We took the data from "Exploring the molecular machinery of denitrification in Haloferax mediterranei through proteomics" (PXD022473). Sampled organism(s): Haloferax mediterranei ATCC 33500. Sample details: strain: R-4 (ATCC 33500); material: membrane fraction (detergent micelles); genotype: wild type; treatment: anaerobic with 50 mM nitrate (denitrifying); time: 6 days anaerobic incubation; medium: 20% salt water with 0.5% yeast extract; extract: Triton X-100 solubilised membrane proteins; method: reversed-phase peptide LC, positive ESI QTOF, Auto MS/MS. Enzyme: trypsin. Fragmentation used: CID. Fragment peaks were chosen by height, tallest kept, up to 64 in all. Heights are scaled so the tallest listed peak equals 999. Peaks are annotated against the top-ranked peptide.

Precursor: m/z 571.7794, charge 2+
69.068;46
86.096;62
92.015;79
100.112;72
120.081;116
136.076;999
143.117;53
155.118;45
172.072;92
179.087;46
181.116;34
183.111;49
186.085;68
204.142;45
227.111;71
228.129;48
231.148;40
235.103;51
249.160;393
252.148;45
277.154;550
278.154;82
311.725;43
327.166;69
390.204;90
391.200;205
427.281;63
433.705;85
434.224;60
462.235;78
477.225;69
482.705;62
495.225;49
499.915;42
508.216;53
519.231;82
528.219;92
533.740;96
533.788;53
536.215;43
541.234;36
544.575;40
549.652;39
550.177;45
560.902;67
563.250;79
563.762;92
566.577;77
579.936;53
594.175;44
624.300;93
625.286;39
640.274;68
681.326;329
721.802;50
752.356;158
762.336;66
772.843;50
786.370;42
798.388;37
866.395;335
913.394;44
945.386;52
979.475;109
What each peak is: 136.076: imm(Y), 277.154: b(2), 249.160: a(2), 866.395: y(9), 681.326: y(7), 391.200: b(3), 752.356: y(8), 120.081: imm(F), 979.475: y(10), 624.300: y(6), 390.204: y(4), 433.705: y(9)^2, 462.235: b(4), 477.225: y(5), 86.096: imm(L/I)
Interpretation: YLNAGFSGGEK (0.99)
Mods: none
Formula: C51H75N13O17
Calculated monoisotopic mass: 1141.5404 Da
Error: +3.4 ppm
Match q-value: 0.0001
Protein match: ABC transporter ATP-binding protein (abc31A, I3R2T9)
Protein positions: 189-199
Organism: Haloferax mediterranei